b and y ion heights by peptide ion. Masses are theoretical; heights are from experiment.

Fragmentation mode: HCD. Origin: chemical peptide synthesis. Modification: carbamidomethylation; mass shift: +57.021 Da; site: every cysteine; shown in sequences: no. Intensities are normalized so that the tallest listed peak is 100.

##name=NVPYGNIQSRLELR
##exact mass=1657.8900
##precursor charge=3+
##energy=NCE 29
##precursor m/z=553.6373
175.119 1.3 (y1); 214.119 6.4 (b2); 288.203 5.5 (y2); 311.171 0.1 (b3); 451.264 0.2 (y7++)
507.806 0.5 (y8++); 564.828 0.8 (y9++); 593.339 15.3 (y10++); 674.870 17.7 (y11++); 723.397 100.0 (y12++)

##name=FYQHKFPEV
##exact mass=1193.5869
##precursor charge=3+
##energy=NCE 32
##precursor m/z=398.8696
118.086 100.0 (y1); 311.139 14.2 (b2); 344.182 33.9 (y3); 352.679 8.8 (b5++); 378.706 8.3 (y6++)
426.214 17.0 (b6++); 439.198 7.2 (b3); 474.740 9.5 (b7++); 491.250 13.5 (y4); 524.267 40.5 (y8++)
576.257 14.2 (b4); 619.345 10.5 (y5); 704.352 51.3 (b5); 756.404 12.2 (y6); 851.420 16.9 (b6)

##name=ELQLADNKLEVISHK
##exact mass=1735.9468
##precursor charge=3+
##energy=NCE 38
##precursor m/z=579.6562
147.113 36.4 (y1); 243.134 22.8 (b2); 284.172 59.0 (y2); 371.204 100.0 (y3); 477.293 9.0 (y8++)
484.288 48.2 (y4); 534.314 15.1 (y9++); 583.356 47.5 (y5); 591.828 11.7 (y10++); 627.340 24.1 (b11++)
627.346 24.1 (y11++); 683.882 17.7 (b12++); 683.888 17.7 (y12++); 712.399 79.9 (y6); 825.483 82.9 (y7)
953.578 14.8 (y8); 1067.621 9.9 (y9); 1182.648 4.5 (y10); 1253.674 7.8 (b11); 1253.685 7.8 (y11)

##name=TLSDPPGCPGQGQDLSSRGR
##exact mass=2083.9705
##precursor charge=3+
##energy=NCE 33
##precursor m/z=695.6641
175.119 0.9 (y1); 215.139 12.9 (b2); 232.140 1.0 (y2); 302.171 1.8 (b3); 338.198 2.8 (y6++)
417.198 2.2 (b4); 488.252 0.3 (y9++); 562.306 0.3 (y5); 580.792 0.6 (y11++); 611.304 0.3 (b6)
629.318 9.6 (y12++); 675.390 5.6 (y6); 709.334 1.8 (y13++); 737.844 10.5 (y14++); 786.371 29.0 (y15++)
790.417 0.3 (y7); 828.356 0.6 (b8); 834.897 100.0 (y16++); 892.411 1.1 (y17++); 935.927 4.6 (y18++)
975.497 0.3 (y9); 1257.629 0.3 (y12)

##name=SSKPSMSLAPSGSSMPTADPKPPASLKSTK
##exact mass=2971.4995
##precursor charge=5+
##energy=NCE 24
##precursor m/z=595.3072
147.113 2.5 (y1); 175.071 1.9 (b2); 303.166 4.5 (b3); 353.165 2.5 (b7++); 385.236 13.4 (y11+++)
409.707 10.0 (b8++); 445.226 18.1 (b9++); 447.258 0.9 (y13+++); 463.287 0.8 (y4); 464.777 15.8 (y9++)
493.752 1.6 (b10++); 513.291 23.2 (y15+++); 537.268 3.1 (b11++); 556.971 2.7 (y16+++); 565.779 1.1 (b12++)
577.351 35.4 (y11++); 585.982 2.3 (y17+++); 614.992 1.7 (y18+++); 618.292 3.2 (b6); 634.000 4.0 (y19+++)
634.864 1.3 (y12++); 663.010 4.0 (y20+++); 670.383 2.9 (y13++); 695.361 100.0 (y21+++); 705.324 11.2 (b7)
719.040 6.0 (y22+++); 720.906 2.4 (y14++); 769.433 27.9 (y15++); 818.408 14.5 (b8); 834.953 2.7 (y16++)
878.469 2.1 (y17++); 889.445 25.0 (b9); 928.546 6.6 (y9); 950.496 3.9 (y19++); 994.012 4.3 (y20++)

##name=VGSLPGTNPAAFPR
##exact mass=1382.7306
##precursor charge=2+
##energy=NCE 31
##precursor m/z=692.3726
157.097 4.5 (b2); 175.119 3.6 (y1); 244.129 28.7 (b3); 272.172 7.3 (y2); 357.213 3.4 (b4)
419.240 5.5 (y3); 490.277 2.5 (y4); 514.270 56.2 (y10++); 561.314 1.7 (y5); 570.812 6.6 (y11++)
642.838 0.4 (y13++); 658.367 25.9 (y6); 726.378 0.6 (b8); 772.410 9.0 (y7); 873.458 3.5 (y8)
930.479 11.3 (y9); 965.505 0.4 (b11); 1027.532 100.0 (y10); 1112.573 0.4 (b12); 1140.616 0.6 (y11)
1284.670 0.6 (y13)

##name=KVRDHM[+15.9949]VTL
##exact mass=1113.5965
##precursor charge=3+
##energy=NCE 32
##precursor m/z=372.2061
132.102 80.4 (y1); 233.150 26.5 (y2); 318.682 85.9 (b5++); 384.272 4.9 (b3); 392.200 100.0 (b6++)
441.734 21.8 (b7++); 492.258 5.5 (b8++); 499.299 27.4 (b4); 636.358 33.7 (b5); 783.393 6.2 (b6)

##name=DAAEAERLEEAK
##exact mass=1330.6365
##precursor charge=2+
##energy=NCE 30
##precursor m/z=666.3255
147.113 62.1 (y1); 187.071 53.3 (b2); 218.150 100.0 (y2); 258.108 38.6 (b3); 347.193 14.3 (y3)
387.151 18.3 (b4); 473.254 6.8 (y8++); 537.775 16.9 (y9++); 557.754 9.8 (b10++); 573.293 58.6 (y10++)
608.812 69.2 (y11++); 743.332 10.1 (b7); 745.420 16.5 (y6); 874.463 15.0 (y7); 945.500 33.1 (y8)
985.458 40.2 (b9); 1074.543 37.2 (y9); 1114.501 81.6 (b10); 1145.580 14.1 (y10); 1185.538 42.8 (b11)